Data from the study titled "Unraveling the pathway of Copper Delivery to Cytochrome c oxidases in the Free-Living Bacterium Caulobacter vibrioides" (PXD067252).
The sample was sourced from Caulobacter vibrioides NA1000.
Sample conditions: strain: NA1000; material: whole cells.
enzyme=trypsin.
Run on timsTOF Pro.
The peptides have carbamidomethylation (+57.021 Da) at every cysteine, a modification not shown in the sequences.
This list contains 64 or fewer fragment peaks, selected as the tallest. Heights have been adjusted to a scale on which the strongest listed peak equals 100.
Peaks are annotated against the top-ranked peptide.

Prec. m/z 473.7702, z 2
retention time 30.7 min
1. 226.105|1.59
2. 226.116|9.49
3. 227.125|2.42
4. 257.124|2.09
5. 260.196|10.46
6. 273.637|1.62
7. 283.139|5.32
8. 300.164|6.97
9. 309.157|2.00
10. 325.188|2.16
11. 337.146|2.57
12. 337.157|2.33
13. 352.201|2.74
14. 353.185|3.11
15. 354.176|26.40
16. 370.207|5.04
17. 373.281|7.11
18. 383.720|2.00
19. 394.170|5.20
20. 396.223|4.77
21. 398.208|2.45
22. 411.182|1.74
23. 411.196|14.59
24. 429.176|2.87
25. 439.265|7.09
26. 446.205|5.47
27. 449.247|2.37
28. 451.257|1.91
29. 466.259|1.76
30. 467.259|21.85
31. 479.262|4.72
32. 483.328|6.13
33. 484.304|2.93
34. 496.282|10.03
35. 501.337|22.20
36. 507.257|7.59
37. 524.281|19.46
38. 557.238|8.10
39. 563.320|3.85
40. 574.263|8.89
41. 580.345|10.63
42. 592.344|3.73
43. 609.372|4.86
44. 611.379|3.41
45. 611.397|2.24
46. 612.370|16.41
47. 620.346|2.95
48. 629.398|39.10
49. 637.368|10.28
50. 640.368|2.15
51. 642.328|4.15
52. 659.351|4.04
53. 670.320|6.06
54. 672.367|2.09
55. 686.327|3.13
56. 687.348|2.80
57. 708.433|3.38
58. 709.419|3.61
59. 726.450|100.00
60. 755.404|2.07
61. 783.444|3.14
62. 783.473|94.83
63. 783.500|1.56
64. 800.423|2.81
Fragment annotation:
- 260.196: y2 +LK
- 373.281: y3 +I
- 501.337: y4 +Q
- 629.398: y5 +Q
- 726.450: y6 +P
- 783.473: y7 +G
- 446.205: b4
- 574.263: b5 +Q
- 687.348: b6 +I
- 800.423: b7 +L
- 483.328: y4-H2O
- 612.370: y5-NH3
- 709.419: y6-NH3
- 429.176: b4-NH3
- 557.238: b5-NH3
- 670.320: b6-NH3
- 659.351: a6
- 226.116: int PQ
- 257.124: int QQ
- 283.139: int GPQ
- 354.176: int PQQ
- 370.207: int QQI
- 411.196: int GPQQ
- 467.259: int PQQI
- 580.345: int PQQIL
Putative peptide: YGPQQILK, probability 99%
PTMs: none; Elemental formula: C44H71N11O12; Theoretical neutral mass: 945.5284 Da; Error: -2.7 ppm; Share of listed intensity explained: 74%; Cleavages seen: 7 of 7; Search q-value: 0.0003; Source protein: Adenosylhomocysteinase (ahcY, Q9ABH0); Neutral mass: 945.526 Da; Residues the ladder does not order: none